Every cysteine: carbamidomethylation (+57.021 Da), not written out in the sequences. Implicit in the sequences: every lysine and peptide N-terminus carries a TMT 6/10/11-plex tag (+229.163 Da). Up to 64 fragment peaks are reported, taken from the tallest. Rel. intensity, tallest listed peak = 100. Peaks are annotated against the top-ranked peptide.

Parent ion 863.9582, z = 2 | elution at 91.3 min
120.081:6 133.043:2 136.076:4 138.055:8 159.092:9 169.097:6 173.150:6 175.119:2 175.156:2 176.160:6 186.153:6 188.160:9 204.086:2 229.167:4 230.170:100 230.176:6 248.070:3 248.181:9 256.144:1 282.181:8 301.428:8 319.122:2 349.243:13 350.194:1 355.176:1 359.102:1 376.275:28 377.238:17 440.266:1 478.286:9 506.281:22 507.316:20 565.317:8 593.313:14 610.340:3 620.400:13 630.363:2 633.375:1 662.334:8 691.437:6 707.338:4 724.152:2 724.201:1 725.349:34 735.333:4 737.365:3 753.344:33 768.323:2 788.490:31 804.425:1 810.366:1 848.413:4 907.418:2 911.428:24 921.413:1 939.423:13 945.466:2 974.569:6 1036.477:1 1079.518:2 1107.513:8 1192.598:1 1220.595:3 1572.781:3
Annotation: 230.17 whole tag, 725.35 a4, 753.34 b4, 788.49 y5, 376.28 y1, 911.43 a5, 506.28 b2, 507.32 y2, 377.24 b1, 593.31 b3, 349.24 a1, 939.42 b5, 620.40 y3, 159.09 W immonium, 478.29 a2, 282.18 internal PAL, 1107.51 b7, 565.32 a3, 691.44 y4, 169.10 internal PA, 974.57 y6, 120.08 F immonium, 735.33 b4-H2O, 248.07 internal SC, 1220.60 b8, 133.04 C(cam) immonium, 1079.52 a7, 355.18 internal WPA, 1192.60 a8, 1036.48 b6, 921.41 b5-H2O
First choice: FESCWPALMK
Match confidence: 0.99
Modifications: only the fixed ones
Chemical formula: C74[13C]8H125N15[15N]2O19S2
Calculated mass: 1725.8988 Da
Precursor mass error: +1.8 ppm
Explained intensity: 79%
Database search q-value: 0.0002
Species: Mus musculus
Measured neutral mass: 1725.902 Da
Residues whose order the peaks leave open: none

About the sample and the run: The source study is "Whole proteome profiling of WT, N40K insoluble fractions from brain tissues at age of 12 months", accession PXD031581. organism=Mus musculus. Sample details: run type: fraction series; material: hippocampus; time: 12 months of age; extract: RIPA-insoluble fraction (8 M urea, 2% SDS); tmt mix: wild type and N40K transgenic; fraction: 28. Protease for the digest: trypsin. Precursors were fragmented using HCD; instrument: Q Exactive HF.